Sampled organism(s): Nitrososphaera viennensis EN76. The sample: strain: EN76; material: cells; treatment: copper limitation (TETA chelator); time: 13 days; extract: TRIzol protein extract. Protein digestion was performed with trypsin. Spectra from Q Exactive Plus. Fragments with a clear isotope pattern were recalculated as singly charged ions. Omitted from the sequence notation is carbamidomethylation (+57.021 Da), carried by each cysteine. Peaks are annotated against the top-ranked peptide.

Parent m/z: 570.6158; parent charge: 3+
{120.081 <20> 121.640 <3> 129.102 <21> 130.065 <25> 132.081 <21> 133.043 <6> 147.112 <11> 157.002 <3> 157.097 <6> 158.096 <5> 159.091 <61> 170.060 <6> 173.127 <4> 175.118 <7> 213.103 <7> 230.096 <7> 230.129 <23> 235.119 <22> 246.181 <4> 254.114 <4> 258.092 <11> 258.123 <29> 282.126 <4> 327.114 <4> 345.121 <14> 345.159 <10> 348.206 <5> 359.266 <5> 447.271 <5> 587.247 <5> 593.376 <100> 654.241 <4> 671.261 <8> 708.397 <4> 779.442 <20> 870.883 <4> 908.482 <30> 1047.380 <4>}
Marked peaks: 147.11 is y1+, 246.18 is y2+, 359.27 is y3+, 593.38 is y5+, 708.40 is y6+, 779.44 is y7+, 908.48 is y8+, 258.12 is b2+, 345.16 is b3+, 129.10 is y1-H2O+, 671.26 is b6-H2O+, 230.13 is a2+, 230.10 is int. PC-CO, 235.12 is int. PH, 258.09 is int. PC, 327.11 is int. SPC-H2O, 345.12 is int. SPC, 447.27 is int. PHIV, 587.25 is int. PCSLE, 133.04 is immonium C(cam), 159.09 is immonium W
Match: WASPCSLEADPHIVK (confident)
Mods: only the fixed ones | Formula: C76H116N20O23S | Theoretical neutral mass: 1708.8243 Da | Precursor mass error: +0.7 ppm | Share of listed intensity explained: 75% | Source protein: Uncharacterized protein (NVIE_012550, A0A060HIZ1) | Position in protein: 24-38 | Organism: Nitrososphaera viennensis | Precursor neutral mass: 1708.826 Da | Order taken from the database: W1-A2, P4-L7, P11-H12